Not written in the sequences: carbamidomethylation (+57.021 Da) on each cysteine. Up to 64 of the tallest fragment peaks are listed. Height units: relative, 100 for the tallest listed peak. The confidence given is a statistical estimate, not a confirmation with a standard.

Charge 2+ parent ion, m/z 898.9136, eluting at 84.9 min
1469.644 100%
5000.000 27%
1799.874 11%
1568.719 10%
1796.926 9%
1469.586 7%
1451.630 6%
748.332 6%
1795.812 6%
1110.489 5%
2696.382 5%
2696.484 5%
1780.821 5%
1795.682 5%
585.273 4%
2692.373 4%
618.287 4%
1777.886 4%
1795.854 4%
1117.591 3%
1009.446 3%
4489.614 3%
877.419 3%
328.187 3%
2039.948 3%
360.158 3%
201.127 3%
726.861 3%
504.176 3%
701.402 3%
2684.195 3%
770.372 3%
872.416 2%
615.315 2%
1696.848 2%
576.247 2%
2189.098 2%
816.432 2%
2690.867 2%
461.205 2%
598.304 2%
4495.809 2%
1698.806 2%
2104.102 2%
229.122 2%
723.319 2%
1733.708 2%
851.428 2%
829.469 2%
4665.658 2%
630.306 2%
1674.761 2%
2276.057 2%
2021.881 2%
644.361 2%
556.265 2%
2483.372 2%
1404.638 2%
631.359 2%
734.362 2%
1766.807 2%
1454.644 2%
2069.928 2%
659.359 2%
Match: DLVPDFTNFYM(+15.99)QYK
ID confidence: 0.90
Calculated mass: 1795.8127 Da
Bond coverage: 6 of 13
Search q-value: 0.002
Neutral mass: 1795.813 Da
Fragment ions:
1469.644 100% <y_11>
5000.000 27% <unassigned>
1799.874 11% <unassigned>
1568.719 10% <y_12>
1796.926 9% <unassigned>
1469.586 7% <unassigned>
1451.630 6% <y_11-H2O>
748.332 6% <y_5>
1795.812 6% <unassigned>
1110.489 5% <y_8>
2696.382 5% <unassigned>
2696.484 5% <unassigned>
1780.821 5% <unassigned>
1795.682 5% <unassigned>
585.273 4% <y_4>
2692.373 4% <unassigned>
618.287 4% <unassigned>
1777.886 4% <unassigned>
1795.854 4% <unassigned>
1117.591 3% <unassigned>
1009.446 3% <y_7>
4489.614 3% <unassigned>
877.419 3% <unassigned>
328.187 3% <b_3>
2039.948 3% <unassigned>
360.158 3% <int. PDF>
201.127 3% <a_2>
726.861 3% <unassigned>
504.176 3% <unassigned>
701.402 3% <unassigned>
2684.195 3% <unassigned>
770.372 3% <b_7-H2O>
872.416 2% <unassigned>
615.315 2% <unassigned>
1696.848 2% <unassigned>
576.247 2% <unassigned>
2189.098 2% <unassigned>
816.432 2% <unassigned>
2690.867 2% <unassigned>
461.205 2% <int. PDFT>
598.304 2% <unassigned>
4495.809 2% <unassigned>
1698.806 2% <unassigned>
2104.102 2% <unassigned>
229.122 2% <b_2>
723.319 2% <unassigned>
1733.708 2% <unassigned>
851.428 2% <unassigned>
829.469 2% <unassigned>
4665.658 2% <unassigned>
630.306 2% <unassigned>
1674.761 2% <unassigned>
2276.057 2% <unassigned>
2021.881 2% <unassigned>
644.361 2% <unassigned>
556.265 2% <unassigned>
2483.372 2% <unassigned>
1404.638 2% <unassigned>
631.359 2% <unassigned>
734.362 2% <unassigned>
1766.807 2% <unassigned>
1454.644 2% <unassigned>
2069.928 2% <unassigned>
659.359 2% <unassigned>

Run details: Sample organism: Adineta vaga. Conditions of this sample: material: whole animal soluble protein extract. The enzyme used for digestion was trypsin. Acquired on timsTOF Pro.